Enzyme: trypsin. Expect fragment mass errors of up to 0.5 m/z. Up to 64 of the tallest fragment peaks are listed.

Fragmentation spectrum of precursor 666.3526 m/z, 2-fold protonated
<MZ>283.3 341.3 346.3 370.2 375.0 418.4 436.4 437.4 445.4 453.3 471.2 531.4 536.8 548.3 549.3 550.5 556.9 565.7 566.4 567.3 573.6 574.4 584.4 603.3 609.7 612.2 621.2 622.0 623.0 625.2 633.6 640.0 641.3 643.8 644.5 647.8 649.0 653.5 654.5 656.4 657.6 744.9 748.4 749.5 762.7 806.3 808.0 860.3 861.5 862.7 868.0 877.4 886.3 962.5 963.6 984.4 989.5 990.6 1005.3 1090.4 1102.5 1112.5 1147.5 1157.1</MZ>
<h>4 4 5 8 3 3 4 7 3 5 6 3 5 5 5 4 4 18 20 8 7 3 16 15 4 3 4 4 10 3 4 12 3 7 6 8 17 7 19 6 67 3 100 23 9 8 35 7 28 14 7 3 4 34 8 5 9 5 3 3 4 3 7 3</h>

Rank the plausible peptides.
- SPGQTLPTLFDR (99%)

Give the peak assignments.
437.4: y(3) | 748.4: y(6) | 861.5: y(7) | 962.5: y(8) | 623.0: y(11)(2+) | 370.2: b(4) | 471.2: b(5) | 584.4: b(6) | 453.3: b(5)-H2O | 566.4: b(6)-H2O | 657.6: precursor-H2O(2+) | 749.5: y(6) M+1 | 862.7: y(7) M+1 | 963.6: y(8) M+1

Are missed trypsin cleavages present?
It has none.

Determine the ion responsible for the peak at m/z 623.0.
The peak at m/z 623.0 comes from y(11)(2+), that is, the last 11 residues (PGQTLPTLFDR), charge 2+.